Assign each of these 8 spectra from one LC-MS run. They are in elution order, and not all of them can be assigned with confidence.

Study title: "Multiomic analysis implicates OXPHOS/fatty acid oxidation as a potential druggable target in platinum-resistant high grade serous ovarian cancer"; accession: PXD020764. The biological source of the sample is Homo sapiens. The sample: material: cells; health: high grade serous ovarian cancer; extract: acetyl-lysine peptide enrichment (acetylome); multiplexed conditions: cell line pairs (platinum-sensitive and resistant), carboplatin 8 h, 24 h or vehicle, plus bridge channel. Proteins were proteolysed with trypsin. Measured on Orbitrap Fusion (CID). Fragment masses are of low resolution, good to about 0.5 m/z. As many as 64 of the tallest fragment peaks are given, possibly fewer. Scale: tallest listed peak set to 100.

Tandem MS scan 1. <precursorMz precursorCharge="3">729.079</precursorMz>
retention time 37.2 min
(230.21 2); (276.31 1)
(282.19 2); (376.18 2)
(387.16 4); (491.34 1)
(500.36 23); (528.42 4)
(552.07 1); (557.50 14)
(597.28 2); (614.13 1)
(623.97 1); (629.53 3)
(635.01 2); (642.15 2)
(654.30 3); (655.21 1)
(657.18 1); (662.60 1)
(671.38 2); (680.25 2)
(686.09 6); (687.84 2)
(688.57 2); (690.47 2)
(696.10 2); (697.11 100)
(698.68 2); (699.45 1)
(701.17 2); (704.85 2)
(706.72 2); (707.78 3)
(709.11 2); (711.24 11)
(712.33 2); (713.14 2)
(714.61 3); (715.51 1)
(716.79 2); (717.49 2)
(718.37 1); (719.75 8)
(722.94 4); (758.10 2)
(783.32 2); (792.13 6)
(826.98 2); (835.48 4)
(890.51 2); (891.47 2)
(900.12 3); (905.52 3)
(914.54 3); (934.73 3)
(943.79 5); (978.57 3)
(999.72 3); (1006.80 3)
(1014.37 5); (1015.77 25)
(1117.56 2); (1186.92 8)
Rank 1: [+42.0106]-SK[+42.0106]SESPK[+229.1629]EPEQLRK[+229.1629]
Conf.: firm
Modifications: acetylation on the N-terminus, acetylation on K2, a TMT 6/10/11-plex tag on K7 and a TMT 6/10/11-plex tag on K14
Order not shown by the fragments: S1-K2, P6-E8, P9-R13
Peak assignments:
(230.21 2) [unknown]; (276.31 1) [unknown]
(282.19 2) [unknown]; (376.18 2) [y1]
(387.16 4) [b3]; (491.34 1) [unknown]
(500.36 23) [y6^2+]; (528.42 4) [unknown]
(552.07 1) [unknown]; (557.50 14) [y10^3+]
(597.28 2) [unknown]; (614.13 1) [unknown]
(623.97 1) [unknown]; (629.53 3) [unknown]
(635.01 2) [unknown]; (642.15 2) [unknown]
(654.30 3) [unknown]; (655.21 1) [unknown]
(657.18 1) [unknown]; (662.60 1) [unknown]
(671.38 2) [unknown]; (680.25 2) [unknown]
(686.09 6) [unknown]; (687.84 2) [unknown]
(688.57 2) [unknown]; (690.47 2) [unknown]
(696.10 2) [unknown]; (697.11 100) [unknown]
(698.68 2) [unknown]; (699.45 1) [unknown]
(701.17 2) [unknown]; (704.85 2) [unknown]
(706.72 2) [unknown]; (707.78 3) [unknown]
(709.11 2) [unknown]; (711.24 11) [unknown]
(712.33 2) [unknown]; (713.14 2) [unknown]
(714.61 3) [unknown]; (715.51 1) [unknown]
(716.79 2) [unknown]; (717.49 2) [unknown]
(718.37 1) [unknown]; (719.75 8) [unknown]
(722.94 4) [unknown]; (758.10 2) [unknown]
(783.32 2) [unknown]; (792.13 6) [y9^2+]
(826.98 2) [unknown]; (835.48 4) [unknown]
(890.51 2) [unknown]; (891.47 2) [unknown]
(900.12 3) [y11^2+]; (905.52 3) [b13^2+]
(914.54 3) [unknown]; (934.73 3) [y12-18^2+]
(943.79 5) [y12^2+]; (978.57 3) [unknown]
(999.72 3) [y6]; (1006.80 3) [unknown]
(1014.37 5) [unknown]; (1015.77 25) [unknown]
(1117.56 2) [unknown]; (1186.92 8) [unknown]

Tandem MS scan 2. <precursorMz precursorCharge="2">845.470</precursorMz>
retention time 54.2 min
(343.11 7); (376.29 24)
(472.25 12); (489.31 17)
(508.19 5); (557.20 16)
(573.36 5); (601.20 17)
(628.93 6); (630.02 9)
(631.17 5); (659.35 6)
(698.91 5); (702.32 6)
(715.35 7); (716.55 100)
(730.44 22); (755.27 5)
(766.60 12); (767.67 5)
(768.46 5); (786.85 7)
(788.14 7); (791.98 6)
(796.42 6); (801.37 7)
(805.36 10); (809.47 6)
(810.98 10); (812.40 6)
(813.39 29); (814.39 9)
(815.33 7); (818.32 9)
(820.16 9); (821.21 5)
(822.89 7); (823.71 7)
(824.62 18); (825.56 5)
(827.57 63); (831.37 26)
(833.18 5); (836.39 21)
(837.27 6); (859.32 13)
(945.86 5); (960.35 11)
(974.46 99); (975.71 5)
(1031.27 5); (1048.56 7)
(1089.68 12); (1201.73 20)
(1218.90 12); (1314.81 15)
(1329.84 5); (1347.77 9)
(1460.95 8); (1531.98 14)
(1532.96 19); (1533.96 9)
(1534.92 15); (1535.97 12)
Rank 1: [+229.1629]-LEEEEDGK[+42.0106]LK[+229.1629]
Conf.: firm
Modifications: a TMT 6/10/11-plex tag on the N-terminus, acetylation on K8 and a TMT 6/10/11-plex tag on K10
Order not shown by the fragments: none
Peak assignments:
(343.11 7) [b1]; (376.29 24) [y1]
(472.25 12) [b2]; (489.31 17) [y2]
(508.19 5) [unknown]; (557.20 16) [unknown]
(573.36 5) [a3]; (601.20 17) [unknown]
(628.93 6) [unknown]; (630.02 9) [unknown]
(631.17 5) [unknown]; (659.35 6) [y3]
(698.91 5) [unknown]; (702.32 6) [a4]
(715.35 7) [unknown]; (716.55 100) [y4]
(730.44 22) [b4]; (755.27 5) [unknown]
(766.60 12) [unknown]; (767.67 5) [unknown]
(768.46 5) [unknown]; (786.85 7) [unknown]
(788.14 7) [unknown]; (791.98 6) [unknown]
(796.42 6) [unknown]; (801.37 7) [unknown]
(805.36 10) [unknown]; (809.47 6) [unknown]
(810.98 10) [unknown]; (812.40 6) [unknown]
(813.39 29) [unknown]; (814.39 9) [unknown]
(815.33 7) [unknown]; (818.32 9) [unknown]
(820.16 9) [unknown]; (821.21 5) [unknown]
(822.89 7) [unknown]; (823.71 7) [unknown]
(824.62 18) [unknown]; (825.56 5) [unknown]
(827.57 63) [unknown]; (831.37 26) [y5 or a5]
(833.18 5) [unknown]; (836.39 21) [prec-18^2+]
(837.27 6) [unknown]; (859.32 13) [b5]
(945.86 5) [unknown]; (960.35 11) [y6]
(974.46 99) [b6]; (975.71 5) [unknown]
(1031.27 5) [unknown]; (1048.56 7) [unknown]
(1089.68 12) [y7]; (1201.73 20) [b8]
(1218.90 12) [y8]; (1314.81 15) [b9]
(1329.84 5) [y9-18]; (1347.77 9) [y9]
(1460.95 8) [unknown]; (1531.98 14) [unknown]
(1532.96 19) [unknown]; (1533.96 9) [unknown]
(1534.92 15) [unknown]; (1535.97 12) [unknown]

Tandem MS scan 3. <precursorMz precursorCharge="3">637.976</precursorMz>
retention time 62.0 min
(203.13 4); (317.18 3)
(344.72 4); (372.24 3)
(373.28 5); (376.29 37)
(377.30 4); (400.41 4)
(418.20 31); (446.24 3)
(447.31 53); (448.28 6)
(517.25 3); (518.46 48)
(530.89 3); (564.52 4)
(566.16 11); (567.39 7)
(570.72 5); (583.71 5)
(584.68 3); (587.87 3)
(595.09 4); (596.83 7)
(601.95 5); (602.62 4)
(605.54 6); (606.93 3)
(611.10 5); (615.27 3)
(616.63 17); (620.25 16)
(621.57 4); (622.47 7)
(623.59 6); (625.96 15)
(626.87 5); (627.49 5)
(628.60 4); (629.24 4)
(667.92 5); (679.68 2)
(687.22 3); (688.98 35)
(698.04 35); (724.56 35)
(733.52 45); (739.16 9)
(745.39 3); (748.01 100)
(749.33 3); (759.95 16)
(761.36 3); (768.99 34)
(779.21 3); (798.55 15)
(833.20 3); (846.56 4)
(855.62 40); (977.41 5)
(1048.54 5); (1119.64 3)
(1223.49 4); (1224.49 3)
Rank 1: [+42.0106]-C[+57.0215]NTPTYC[+57.0215]DLGK[+42.0106]AAK[+229.1629]
Conf.: firm
Modifications: acetylation on the N-terminus, carbamidomethylation on C1, carbamidomethylation on C7, acetylation on K11 and a TMT 6/10/11-plex tag on K14
Order not shown by the fragments: P4-Y6, C7-L9, G10-K11
Peak assignments:
(203.13 4) [b1]; (317.18 3) [b2]
(344.72 4) [unknown]; (372.24 3) [unknown]
(373.28 5) [unknown]; (376.29 37) [y1]
(377.30 4) [y1 isotope]; (400.41 4) [unknown]
(418.20 31) [b3]; (446.24 3) [unknown]
(447.31 53) [y2]; (448.28 6) [y2 isotope]
(517.25 3) [unknown]; (518.46 48) [y3]
(530.89 3) [unknown]; (564.52 4) [unknown]
(566.16 11) [unknown]; (567.39 7) [unknown]
(570.72 5) [unknown]; (583.71 5) [unknown]
(584.68 3) [unknown]; (587.87 3) [unknown]
(595.09 4) [unknown]; (596.83 7) [unknown]
(601.95 5) [unknown]; (602.62 4) [unknown]
(605.54 6) [unknown]; (606.93 3) [unknown]
(611.10 5) [unknown]; (615.27 3) [unknown]
(616.63 17) [unknown]; (620.25 16) [unknown]
(621.57 4) [unknown]; (622.47 7) [unknown]
(623.59 6) [unknown]; (625.96 15) [unknown]
(626.87 5) [unknown]; (627.49 5) [unknown]
(628.60 4) [unknown]; (629.24 4) [unknown]
(667.92 5) [unknown]; (679.68 2) [unknown]
(687.22 3) [unknown]; (688.98 35) [b11-18^2+]
(698.04 35) [b11^2+]; (724.56 35) [b12-18^2+]
(733.52 45) [b12^2+]; (739.16 9) [y11-18^2+]
(745.39 3) [y5]; (748.01 100) [y11^2+]
(749.33 3) [unknown]; (759.95 16) [b13-18^2+]
(761.36 3) [b6-18]; (768.99 34) [b13^2+]
(779.21 3) [b6]; (798.55 15) [y12^2+]
(833.20 3) [unknown]; (846.56 4) [unknown]
(855.62 40) [y13^2+]; (977.41 5) [unknown]
(1048.54 5) [unknown]; (1119.64 3) [unknown]
(1223.49 4) [unknown]; (1224.49 3) [unknown]

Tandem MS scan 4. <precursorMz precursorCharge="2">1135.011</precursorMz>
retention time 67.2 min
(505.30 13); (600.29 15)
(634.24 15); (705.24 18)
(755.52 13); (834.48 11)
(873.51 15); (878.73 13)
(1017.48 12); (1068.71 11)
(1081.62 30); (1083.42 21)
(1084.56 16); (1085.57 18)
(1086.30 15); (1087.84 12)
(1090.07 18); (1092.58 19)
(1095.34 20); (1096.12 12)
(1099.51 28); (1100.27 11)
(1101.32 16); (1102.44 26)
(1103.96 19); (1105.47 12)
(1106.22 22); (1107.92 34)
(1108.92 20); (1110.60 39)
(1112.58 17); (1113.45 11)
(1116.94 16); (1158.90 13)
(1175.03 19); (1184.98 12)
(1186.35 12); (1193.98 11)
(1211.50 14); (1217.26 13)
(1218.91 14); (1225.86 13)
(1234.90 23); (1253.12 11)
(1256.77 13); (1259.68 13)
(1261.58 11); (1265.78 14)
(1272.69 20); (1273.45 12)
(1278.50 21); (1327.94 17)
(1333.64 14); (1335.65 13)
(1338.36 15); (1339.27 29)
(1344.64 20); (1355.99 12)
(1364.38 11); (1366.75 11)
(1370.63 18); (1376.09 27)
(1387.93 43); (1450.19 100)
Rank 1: no reliable match

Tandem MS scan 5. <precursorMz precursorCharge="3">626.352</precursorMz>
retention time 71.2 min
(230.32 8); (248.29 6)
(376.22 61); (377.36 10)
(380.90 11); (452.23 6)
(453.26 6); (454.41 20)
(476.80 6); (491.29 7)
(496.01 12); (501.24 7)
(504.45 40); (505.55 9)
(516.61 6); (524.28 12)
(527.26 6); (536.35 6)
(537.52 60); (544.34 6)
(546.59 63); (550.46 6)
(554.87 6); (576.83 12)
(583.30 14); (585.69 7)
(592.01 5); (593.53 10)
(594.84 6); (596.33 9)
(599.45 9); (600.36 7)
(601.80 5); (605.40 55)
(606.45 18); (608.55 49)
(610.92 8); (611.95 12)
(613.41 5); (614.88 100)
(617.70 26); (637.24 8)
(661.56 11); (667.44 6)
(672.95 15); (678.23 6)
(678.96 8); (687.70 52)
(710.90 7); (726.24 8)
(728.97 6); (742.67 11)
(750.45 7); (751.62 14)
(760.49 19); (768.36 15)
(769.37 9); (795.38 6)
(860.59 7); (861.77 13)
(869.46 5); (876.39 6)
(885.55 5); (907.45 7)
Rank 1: [+229.1629]-SSASVVFTTYTQK[+229.1629]
Conf.: firm
Modifications: a TMT 6/10/11-plex tag on the N-terminus and a TMT 6/10/11-plex tag on K13
Order not shown by the fragments: S1-V5
Peak assignments:
(230.32 8) [unknown]; (248.29 6) [unknown]
(376.22 61) [y1]; (377.36 10) [y1 isotope]
(380.90 11) [b6^2+]; (452.23 6) [unknown]
(453.26 6) [unknown]; (454.41 20) [b7^2+]
(476.80 6) [unknown]; (491.29 7) [unknown]
(496.01 12) [b8-18^2+]; (501.24 7) [unknown]
(504.45 40) [y2]; (505.55 9) [y2 isotope]
(516.61 6) [unknown]; (524.28 12) [unknown]
(527.26 6) [unknown]; (536.35 6) [unknown]
(537.52 60) [unknown]; (544.34 6) [b4-18]
(546.59 63) [b9-18^2+]; (550.46 6) [unknown]
(554.87 6) [unknown]; (576.83 12) [unknown]
(583.30 14) [unknown]; (585.69 7) [unknown]
(592.01 5) [unknown]; (593.53 10) [unknown]
(594.84 6) [unknown]; (596.33 9) [unknown]
(599.45 9) [unknown]; (600.36 7) [unknown]
(601.80 5) [unknown]; (605.40 55) [y3]
(606.45 18) [y3 isotope]; (608.55 49) [y8^2+]
(610.92 8) [unknown]; (611.95 12) [unknown]
(613.41 5) [unknown]; (614.88 100) [unknown]
(617.70 26) [unknown]; (637.24 8) [unknown]
(661.56 11) [b5]; (667.44 6) [unknown]
(672.95 15) [unknown]; (678.23 6) [unknown]
(678.96 8) [unknown]; (687.70 52) [b11^2+]
(710.90 7) [unknown]; (726.24 8) [unknown]
(728.97 6) [unknown]; (742.67 11) [unknown]
(750.45 7) [y4-18]; (751.62 14) [b12^2+]
(760.49 19) [b6]; (768.36 15) [y4]
(769.37 9) [y4 isotope]; (795.38 6) [unknown]
(860.59 7) [unknown]; (861.77 13) [unknown]
(869.46 5) [y5]; (876.39 6) [unknown]
(885.55 5) [unknown]; (907.45 7) [b7]

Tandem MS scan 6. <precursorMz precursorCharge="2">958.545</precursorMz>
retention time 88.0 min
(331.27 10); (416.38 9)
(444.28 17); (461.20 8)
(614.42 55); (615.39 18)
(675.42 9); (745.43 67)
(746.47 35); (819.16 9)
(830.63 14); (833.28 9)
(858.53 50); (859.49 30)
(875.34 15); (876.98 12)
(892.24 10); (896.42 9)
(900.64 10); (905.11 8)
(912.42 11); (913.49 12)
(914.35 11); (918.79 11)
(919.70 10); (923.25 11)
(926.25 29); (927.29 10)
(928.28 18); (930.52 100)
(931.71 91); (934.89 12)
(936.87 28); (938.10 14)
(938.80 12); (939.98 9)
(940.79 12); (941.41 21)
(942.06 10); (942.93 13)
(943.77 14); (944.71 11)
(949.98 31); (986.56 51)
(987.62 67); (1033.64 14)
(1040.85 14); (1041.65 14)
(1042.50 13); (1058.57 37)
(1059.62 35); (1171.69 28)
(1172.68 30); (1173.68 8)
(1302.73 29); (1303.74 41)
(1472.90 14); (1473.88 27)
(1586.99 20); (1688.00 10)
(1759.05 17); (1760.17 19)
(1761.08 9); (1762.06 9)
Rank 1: [+229.1629]-TLK[+42.0106]MIQPSASGSLVGR
Conf.: firm
Modifications: a TMT 6/10/11-plex tag on the N-terminus and acetylation on K3
Order not shown by the fragments: T1-K3, P7-S8, S10-R16
Peak assignments:
(331.27 10) [b1 or y3]; (416.38 9) [a2]
(444.28 17) [y4 or b2]; (461.20 8) [unknown]
(614.42 55) [b3]; (615.39 18) [b3 isotope]
(675.42 9) [y7]; (745.43 67) [b4]
(746.47 35) [y8]; (819.16 9) [unknown]
(830.63 14) [a5]; (833.28 9) [unknown]
(858.53 50) [b5]; (859.49 30) [b5 isotope]
(875.34 15) [unknown]; (876.98 12) [unknown]
(892.24 10) [unknown]; (896.42 9) [unknown]
(900.64 10) [unknown]; (905.11 8) [unknown]
(912.42 11) [unknown]; (913.49 12) [y10-17]
(914.35 11) [unknown]; (918.79 11) [unknown]
(919.70 10) [unknown]; (923.25 11) [unknown]
(926.25 29) [unknown]; (927.29 10) [unknown]
(928.28 18) [unknown]; (930.52 100) [y10]
(931.71 91) [unknown]; (934.89 12) [unknown]
(936.87 28) [unknown]; (938.10 14) [unknown]
(938.80 12) [unknown]; (939.98 9) [unknown]
(940.79 12) [unknown]; (941.41 21) [unknown]
(942.06 10) [unknown]; (942.93 13) [unknown]
(943.77 14) [unknown]; (944.71 11) [unknown]
(949.98 31) [prec-18^2+]; (986.56 51) [b6]
(987.62 67) [unknown]; (1033.64 14) [unknown]
(1040.85 14) [unknown]; (1041.65 14) [unknown]
(1042.50 13) [unknown]; (1058.57 37) [y11]
(1059.62 35) [unknown]; (1171.69 28) [y12]
(1172.68 30) [unknown]; (1173.68 8) [unknown]
(1302.73 29) [y13]; (1303.74 41) [unknown]
(1472.90 14) [y14 or b12]; (1473.88 27) [unknown]
(1586.99 20) [unknown]; (1688.00 10) [unknown]
(1759.05 17) [unknown]; (1760.17 19) [unknown]
(1761.08 9) [unknown]; (1762.06 9) [unknown]

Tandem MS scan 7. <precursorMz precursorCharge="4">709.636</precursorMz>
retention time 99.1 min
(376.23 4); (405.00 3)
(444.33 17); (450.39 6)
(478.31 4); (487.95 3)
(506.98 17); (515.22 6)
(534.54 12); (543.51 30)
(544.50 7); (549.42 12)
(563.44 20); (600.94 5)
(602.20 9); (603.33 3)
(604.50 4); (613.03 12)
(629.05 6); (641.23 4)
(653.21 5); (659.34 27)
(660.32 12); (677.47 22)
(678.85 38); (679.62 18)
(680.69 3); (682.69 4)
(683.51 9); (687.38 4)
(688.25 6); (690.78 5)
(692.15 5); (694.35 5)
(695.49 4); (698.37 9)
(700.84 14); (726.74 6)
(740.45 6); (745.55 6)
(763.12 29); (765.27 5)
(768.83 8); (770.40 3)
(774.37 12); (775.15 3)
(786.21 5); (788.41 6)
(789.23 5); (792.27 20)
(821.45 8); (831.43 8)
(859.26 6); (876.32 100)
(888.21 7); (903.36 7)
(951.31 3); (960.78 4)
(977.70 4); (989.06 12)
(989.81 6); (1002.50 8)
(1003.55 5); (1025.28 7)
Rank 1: [+229.1629]-GDFGPTLGLLRPAPEPEAEGSAVK[+42.0106]R
Conf.: firm
Modifications: a TMT 6/10/11-plex tag on the N-terminus and acetylation on K24
Order not shown by the fragments: G1-F3, G4-R11, P12-A13, P14-E15, P16-E17, V23-R25
Peak assignments:
(376.23 4) [unknown]; (405.00 3) [unknown]
(444.33 17) [y3]; (450.39 6) [unknown]
(478.31 4) [unknown]; (487.95 3) [unknown]
(506.98 17) [unknown]; (515.22 6) [y4]
(534.54 12) [unknown]; (543.51 30) [y10^2+]
(544.50 7) [unknown]; (549.42 12) [b3]
(563.44 20) [unknown]; (600.94 5) [unknown]
(602.20 9) [y5]; (603.33 3) [y5 isotope]
(604.50 4) [unknown]; (613.03 12) [unknown]
(629.05 6) [unknown]; (641.23 4) [unknown]
(653.21 5) [unknown]; (659.34 27) [y6]
(660.32 12) [y6 isotope]; (677.47 22) [unknown]
(678.85 38) [b11^2+]; (679.62 18) [unknown]
(680.69 3) [unknown]; (682.69 4) [unknown]
(683.51 9) [unknown]; (687.38 4) [unknown]
(688.25 6) [unknown]; (690.78 5) [unknown]
(692.15 5) [unknown]; (694.35 5) [unknown]
(695.49 4) [unknown]; (698.37 9) [unknown]
(700.84 14) [unknown]; (726.74 6) [unknown]
(740.45 6) [y14^2+]; (745.55 6) [unknown]
(763.12 29) [b13^2+]; (765.27 5) [unknown]
(768.83 8) [unknown]; (770.40 3) [y7-18]
(774.37 12) [unknown]; (775.15 3) [unknown]
(786.21 5) [unknown]; (788.41 6) [y7]
(789.23 5) [unknown]; (792.27 20) [unknown]
(821.45 8) [unknown]; (831.43 8) [unknown]
(859.26 6) [unknown]; (876.32 100) [b15^2+]
(888.21 7) [unknown]; (903.36 7) [unknown]
(951.31 3) [unknown]; (960.78 4) [unknown]
(977.70 4) [unknown]; (989.06 12) [b17^2+]
(989.81 6) [unknown]; (1002.50 8) [unknown]
(1003.55 5) [unknown]; (1025.28 7) [unknown]

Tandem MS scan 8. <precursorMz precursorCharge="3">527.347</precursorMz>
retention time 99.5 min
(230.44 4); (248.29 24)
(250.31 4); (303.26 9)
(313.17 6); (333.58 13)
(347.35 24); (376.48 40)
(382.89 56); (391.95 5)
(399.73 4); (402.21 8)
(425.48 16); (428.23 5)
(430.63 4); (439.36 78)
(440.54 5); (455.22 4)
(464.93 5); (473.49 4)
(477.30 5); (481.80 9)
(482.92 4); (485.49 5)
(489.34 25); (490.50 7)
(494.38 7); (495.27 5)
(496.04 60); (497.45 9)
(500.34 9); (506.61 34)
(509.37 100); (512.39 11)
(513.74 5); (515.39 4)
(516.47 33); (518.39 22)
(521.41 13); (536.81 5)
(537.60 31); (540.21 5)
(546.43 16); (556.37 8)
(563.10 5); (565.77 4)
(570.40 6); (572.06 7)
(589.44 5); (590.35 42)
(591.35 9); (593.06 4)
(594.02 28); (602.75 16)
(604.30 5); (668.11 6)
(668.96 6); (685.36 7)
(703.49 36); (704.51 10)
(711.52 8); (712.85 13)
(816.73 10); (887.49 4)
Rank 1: [+229.1629]-VNIHAIITLK[+229.1629]
Conf.: firm
Modifications: a TMT 6/10/11-plex tag on the N-terminus and a TMT 6/10/11-plex tag on K10
Order not shown by the fragments: V1-I3
Peak assignments:
(230.44 4) [unknown]; (248.29 24) [unknown]
(250.31 4) [unknown]; (303.26 9) [unknown]
(313.17 6) [unknown]; (333.58 13) [unknown]
(347.35 24) [b4^2+]; (376.48 40) [y1]
(382.89 56) [b5^2+]; (391.95 5) [unknown]
(399.73 4) [unknown]; (402.21 8) [unknown]
(425.48 16) [unknown]; (428.23 5) [unknown]
(430.63 4) [unknown]; (439.36 78) [b6^2+]
(440.54 5) [unknown]; (455.22 4) [unknown]
(464.93 5) [unknown]; (473.49 4) [unknown]
(477.30 5) [unknown]; (481.80 9) [unknown]
(482.92 4) [unknown]; (485.49 5) [unknown]
(489.34 25) [y2]; (490.50 7) [y2 isotope]
(494.38 7) [unknown]; (495.27 5) [unknown]
(496.04 60) [b7^2+]; (497.45 9) [unknown]
(500.34 9) [unknown]; (506.61 34) [unknown]
(509.37 100) [unknown]; (512.39 11) [unknown]
(513.74 5) [unknown]; (515.39 4) [unknown]
(516.47 33) [unknown]; (518.39 22) [unknown]
(521.41 13) [prec-18^3+]; (536.81 5) [unknown]
(537.60 31) [b8-18^2+]; (540.21 5) [unknown]
(546.43 16) [b8^2+]; (556.37 8) [b3]
(563.10 5) [unknown]; (565.77 4) [unknown]
(570.40 6) [unknown]; (572.06 7) [unknown]
(589.44 5) [unknown]; (590.35 42) [y3]
(591.35 9) [y3 isotope]; (593.06 4) [unknown]
(594.02 28) [b9-18^2+]; (602.75 16) [b9^2+]
(604.30 5) [unknown]; (668.11 6) [unknown]
(668.96 6) [unknown]; (685.36 7) [unknown]
(703.49 36) [y4]; (704.51 10) [y4 isotope]
(711.52 8) [unknown]; (712.85 13) [unknown]
(816.73 10) [y5]; (887.49 4) [y6]